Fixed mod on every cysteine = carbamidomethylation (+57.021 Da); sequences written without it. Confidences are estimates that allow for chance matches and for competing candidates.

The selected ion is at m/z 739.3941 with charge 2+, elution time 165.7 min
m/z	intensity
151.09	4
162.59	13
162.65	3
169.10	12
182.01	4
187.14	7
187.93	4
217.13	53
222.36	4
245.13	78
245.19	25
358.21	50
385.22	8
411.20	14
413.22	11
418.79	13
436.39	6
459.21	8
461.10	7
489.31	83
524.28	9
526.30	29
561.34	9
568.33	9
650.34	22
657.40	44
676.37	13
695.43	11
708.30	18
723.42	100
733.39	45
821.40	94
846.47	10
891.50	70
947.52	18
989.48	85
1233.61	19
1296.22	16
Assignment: KAS[Phospho]GGNLLPAPFLL (prob. 80%)
Neutral mass: 1476.774 Da
Annotation: {"y2 +LL": 245.19, "y4 +PF": 489.31, "y6 +PA": 657.40, "b7": 708.30, "b8 +L": 821.40, "b8 2+": 411.20, "b10 +PA": 989.48, "b12 +PF": 1233.61, "b8-H3PO4": 723.42, "b10-H3PO4": 891.50, "int PA": 169.10, "int PF-CO": 217.13, "int PF": 245.13, "int PFL": 358.21, "int PAPF": 413.22, "int PAPFL": 526.30}

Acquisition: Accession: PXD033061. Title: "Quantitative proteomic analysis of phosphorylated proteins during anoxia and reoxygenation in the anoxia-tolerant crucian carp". organism=Carassius carassius. Sample conditions: material: brain; extract: phosphopeptides (TiO2 enrichment). Protease used: trypsin. Tandem mass spectra were obtained on Q Exactive.